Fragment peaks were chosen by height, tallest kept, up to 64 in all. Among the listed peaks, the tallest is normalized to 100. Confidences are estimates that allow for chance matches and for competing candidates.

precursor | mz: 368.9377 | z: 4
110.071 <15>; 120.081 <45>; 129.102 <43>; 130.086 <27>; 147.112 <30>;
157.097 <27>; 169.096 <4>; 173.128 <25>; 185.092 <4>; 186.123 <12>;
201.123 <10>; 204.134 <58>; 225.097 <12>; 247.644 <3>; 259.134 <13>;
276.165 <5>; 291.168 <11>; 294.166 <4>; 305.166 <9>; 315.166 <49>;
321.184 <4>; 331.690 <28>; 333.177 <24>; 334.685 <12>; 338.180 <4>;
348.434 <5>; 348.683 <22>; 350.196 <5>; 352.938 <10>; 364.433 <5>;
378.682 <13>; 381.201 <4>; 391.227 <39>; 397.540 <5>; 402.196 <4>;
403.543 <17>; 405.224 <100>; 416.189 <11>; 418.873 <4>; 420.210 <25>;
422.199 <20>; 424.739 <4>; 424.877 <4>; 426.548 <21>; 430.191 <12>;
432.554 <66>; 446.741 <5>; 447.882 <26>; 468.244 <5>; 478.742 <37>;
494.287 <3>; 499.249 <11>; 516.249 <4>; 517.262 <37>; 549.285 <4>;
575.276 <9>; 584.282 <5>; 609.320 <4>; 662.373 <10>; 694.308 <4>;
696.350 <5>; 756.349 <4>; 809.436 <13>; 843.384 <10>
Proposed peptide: LSHRPAFM(+15.99)PSEGK (almost certain)
PTMs: oxidation on M8; Chemical formula: C64H101N19O19S; Theoretical neutral mass: 1471.7242 Da; Precursor mass error: -1.7 ppm; Share of listed intensity explained: 66%; Backbone bonds with an ion: 10 of 12; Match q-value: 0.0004; Protein's organism: Mus musculus; Neutral mass: 1471.722 Da
Peak assignments: b(7)²⁺ 405.224, y(2) 204.134, y(3)-H2O 315.166, immonium F 120.081, y(1)-H2O 129.102, y(5) 517.262, b(8)²⁺ 478.742, y(1) 147.112, b(6)²⁺ 331.690, internal PS-CO 157.097, y(1)-NH3 130.086, a(2) 173.128, y(4) 420.210, y(3) 333.177, immonium H 110.071, y(5)²⁺ 259.134, b(7) 809.436, y(2)-H2O 186.123, internal SH 225.097, y(5)-H2O 499.249, parent-CH4SO⁴⁺ 352.938, b(2) 201.123, b(6) 662.373, parent-H2O⁴⁺ 364.433, y(4)-H2O 402.196, internal SHR 381.201, internal PA 169.096, b(3) 338.180, internal PS 185.092, y(11)³⁺ 424.877, internal HR 294.166, b(4)²⁺ 247.644, b(4) 494.287

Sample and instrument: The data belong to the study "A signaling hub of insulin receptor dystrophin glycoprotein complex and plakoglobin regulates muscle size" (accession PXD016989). Sample from Mus musculus. Sample conditions: extract: anion exchange (Resource Q) protein complex fraction, SDS-PAGE lane in-gel digest. enzyme=trypsin. The instrument in this experiment was Q Exactive; ions were fragmented by HCD.